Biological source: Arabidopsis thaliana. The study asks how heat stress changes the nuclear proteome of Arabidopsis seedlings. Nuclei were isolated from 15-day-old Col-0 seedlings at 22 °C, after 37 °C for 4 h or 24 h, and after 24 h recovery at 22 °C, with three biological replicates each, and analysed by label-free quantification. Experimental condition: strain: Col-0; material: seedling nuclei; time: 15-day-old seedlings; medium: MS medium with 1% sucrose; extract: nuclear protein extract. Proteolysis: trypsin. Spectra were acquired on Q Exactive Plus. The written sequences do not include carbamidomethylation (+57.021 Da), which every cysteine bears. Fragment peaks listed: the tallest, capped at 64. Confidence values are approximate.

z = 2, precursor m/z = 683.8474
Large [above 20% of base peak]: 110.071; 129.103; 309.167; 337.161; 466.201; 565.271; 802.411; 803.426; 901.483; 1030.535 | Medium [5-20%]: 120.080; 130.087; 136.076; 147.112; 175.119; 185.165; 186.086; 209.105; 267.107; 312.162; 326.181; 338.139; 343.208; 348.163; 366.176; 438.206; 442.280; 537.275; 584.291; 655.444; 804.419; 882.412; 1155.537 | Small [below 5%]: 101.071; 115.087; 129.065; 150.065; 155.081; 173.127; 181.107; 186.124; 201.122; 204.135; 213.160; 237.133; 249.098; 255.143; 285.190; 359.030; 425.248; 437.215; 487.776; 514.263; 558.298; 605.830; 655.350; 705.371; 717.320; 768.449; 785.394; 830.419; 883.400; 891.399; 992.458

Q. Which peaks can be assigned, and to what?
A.
- 175.119: y1+ +R
- 343.208: y3+ +PA
- 558.298: y5+ +SQ
- 705.371: y6+ +F
- 802.411: y7+ +P
- 901.483: y8+ +V
- 1030.535: y9+ +E
- 584.291: y10++ +H
- 129.065: b2+ +GA
- 337.161: b4+ +AH
- 466.201: b5+ +E
- 565.271: b6+ +V
- 326.181: y3-NH3+
- 785.394: y7-NH3+
- 101.071: a2+
- 309.167: a4+
- 438.206: a5+
- 537.275: a6+
- 181.107: internal AH-CO
- 209.105: internal AH
- 249.098: internal HE-H2O
- 267.107: internal HE
- 348.163: internal HEV-H2O
- 366.176: internal HEV
- 437.215: internal AHEV
- 110.071: imm. H
- 120.080: imm. F

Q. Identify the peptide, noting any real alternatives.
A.
#1 GAAHEVPFSQPAR 99%